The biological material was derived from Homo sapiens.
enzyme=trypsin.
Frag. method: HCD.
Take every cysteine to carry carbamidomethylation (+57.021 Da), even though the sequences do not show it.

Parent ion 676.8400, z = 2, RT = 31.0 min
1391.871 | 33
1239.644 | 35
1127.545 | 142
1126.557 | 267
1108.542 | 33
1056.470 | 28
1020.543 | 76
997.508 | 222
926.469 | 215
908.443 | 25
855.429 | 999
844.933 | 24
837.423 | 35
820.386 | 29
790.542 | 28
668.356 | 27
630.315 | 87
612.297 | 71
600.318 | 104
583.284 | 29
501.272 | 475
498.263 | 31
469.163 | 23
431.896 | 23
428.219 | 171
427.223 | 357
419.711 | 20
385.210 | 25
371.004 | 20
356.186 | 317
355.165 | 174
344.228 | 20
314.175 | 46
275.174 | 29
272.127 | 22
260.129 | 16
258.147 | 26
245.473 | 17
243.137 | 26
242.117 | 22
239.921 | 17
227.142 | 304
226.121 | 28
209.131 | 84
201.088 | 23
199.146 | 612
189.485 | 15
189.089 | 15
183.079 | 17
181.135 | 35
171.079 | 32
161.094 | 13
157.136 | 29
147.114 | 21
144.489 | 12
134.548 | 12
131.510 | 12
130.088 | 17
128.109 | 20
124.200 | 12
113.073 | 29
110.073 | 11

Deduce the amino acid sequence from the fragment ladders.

Charge 2+ and m/z 676.8400 put the neutral mass of the precursor at 1351.665 Da.

The y series is read from the C-terminus and starts from water plus a proton (19.018):
y1 147.114: +128.096 = K
y2 275.174: +128.060 = Q
y4 501.272: +226.098 = tentatively E + P, order unknown
y5 630.315: +129.043 = E
y7 855.429: +225.114 = tentatively P + Q, order unknown
y8 926.469: +71.040 = A
y9 997.508: +71.039 = A
y10 1126.557: +129.049 = E
y11 1239.644: +113.087 = L/I
Taking the last y ion from MH+ leaves 113.03 = A with the terminal +42.01

b series from the N-terminal end, starting value H+ (1.007):
b? 227.142: +226.135 = an unassigned stretch
b? 356.186: +129.044 = E
b? 427.223: +71.037 = A
b? 498.263: +71.040 = A

These singly charged ions give only part of the sequence: [Acetyl]-ALEAA<gap 225.114>E<gap 226.098>QK. Read L as L or I.

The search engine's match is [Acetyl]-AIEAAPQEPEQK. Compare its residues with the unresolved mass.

PQ weighs 225.111, for the gap of 225.114.
PE weighs 226.095, for the gap of 226.098.
The whole peptide comes to 1351.662 Da, against 1351.665 measured.

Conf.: 99%
Peak identities:
* 147.11 = y1
* 275.17 = y2
* 501.27 = y4
* 630.32 = y5
* 855.43 = y7
* 428.22 = y7++
* 926.47 = y8
* 997.51 = y9
* 1126.56 = y10
* 1239.64 = y11
* 227.14 = b2
* 356.19 = b3
* 427.22 = b4
* 498.26 = b5
* 130.09 = y1-NH3
* 258.15 = y2-NH3
* 837.42 = y7-H2O
* 419.71 = y7-NH3++
* 1108.54 = y10-H2O
* 209.13 = b2-H2O
* 199.15 = a2
* 183.08 = internal EA-H2O
* 201.09 = internal EA
* 226.12 = internal PQ
* 243.14 = internal IE
* 272.13 = internal EAA
* 314.18 = internal IEA
* 355.17 = internal PQE
* 385.21 = internal IEAA